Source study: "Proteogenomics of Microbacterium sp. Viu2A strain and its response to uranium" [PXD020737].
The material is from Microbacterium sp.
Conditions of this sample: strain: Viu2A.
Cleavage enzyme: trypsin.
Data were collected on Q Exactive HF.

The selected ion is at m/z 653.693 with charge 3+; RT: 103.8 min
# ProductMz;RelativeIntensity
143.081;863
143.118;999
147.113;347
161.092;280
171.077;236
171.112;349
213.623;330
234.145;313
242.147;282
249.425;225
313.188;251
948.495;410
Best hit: AVAAITEELLASAKEIDSK
Estimated probability: 90%
Molecular formula: C85H147N21O31 | Theoretical neutral mass: 1958.0572 Da | Intensity explained: 78% | Measured neutral mass: 1958.057 Da | Residues whose order the peaks leave open: A1-V2, I5-L10, A11-D17
Ion assignments:
* 143.118 = a2
* 143.081 = internal AA
* 948.495 = y9
* 171.112 = b2
* 147.113 = y1
* 234.145 = y2
* 242.147 = b3
* 313.188 = b4